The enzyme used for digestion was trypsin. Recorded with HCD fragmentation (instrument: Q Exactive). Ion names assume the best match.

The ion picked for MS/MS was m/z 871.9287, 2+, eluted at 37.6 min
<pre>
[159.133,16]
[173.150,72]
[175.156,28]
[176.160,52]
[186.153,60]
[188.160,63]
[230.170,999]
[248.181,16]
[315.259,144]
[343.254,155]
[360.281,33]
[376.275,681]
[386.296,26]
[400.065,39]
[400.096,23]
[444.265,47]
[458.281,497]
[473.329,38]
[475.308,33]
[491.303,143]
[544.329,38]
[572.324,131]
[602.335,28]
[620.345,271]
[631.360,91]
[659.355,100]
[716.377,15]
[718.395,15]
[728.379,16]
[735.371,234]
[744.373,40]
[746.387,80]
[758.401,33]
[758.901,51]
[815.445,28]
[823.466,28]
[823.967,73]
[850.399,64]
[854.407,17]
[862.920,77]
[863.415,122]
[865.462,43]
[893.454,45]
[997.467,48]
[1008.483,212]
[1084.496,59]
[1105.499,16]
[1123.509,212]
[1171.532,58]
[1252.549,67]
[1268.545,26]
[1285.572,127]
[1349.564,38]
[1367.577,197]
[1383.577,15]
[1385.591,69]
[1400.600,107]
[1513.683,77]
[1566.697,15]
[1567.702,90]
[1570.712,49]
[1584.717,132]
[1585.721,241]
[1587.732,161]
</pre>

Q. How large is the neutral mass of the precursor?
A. Using (m/z − 1.00728) × 2, the mass is 1741.843 Da.

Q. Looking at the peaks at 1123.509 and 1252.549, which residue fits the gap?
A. Gap: 129.040 | Match: glutamate (E) | Residue mass: 129.043

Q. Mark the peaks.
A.
230.170  tag ion
315.259  a1
343.254  b1
376.275  y1
458.281  b2
491.303  y2
544.329  a3
572.324  b3
602.335  y3-H2O
620.345  y3
631.360  a4
659.355  b4
718.395  a5
728.379  b5-H2O
735.371  y4
746.387  b5
850.399  y5
862.920  prec-H2O++
863.415  prec-NH3++
865.462  a6
893.454  b6
997.467  y6
1008.483  b7
1084.496  y7
1105.499  b8-H2O
1123.509  b8
1171.532  y8
1252.549  b9
1268.545  y9-NH3
1285.572  y9
1349.564  b10-H2O
1367.577  b10
1383.577  y10-NH3
1400.600  y10

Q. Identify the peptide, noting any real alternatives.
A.
1) [TMT6plex]-LDNSSFDDEDK[TMT6plex] 99%

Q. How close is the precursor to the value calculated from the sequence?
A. Theoretical m/z = 871.9279, thus error = +0.9 ppm.

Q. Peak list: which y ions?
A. y1, y2, y3, y4, y5, y6, y7, y8, y9 and y10.

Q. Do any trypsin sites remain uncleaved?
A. It has none.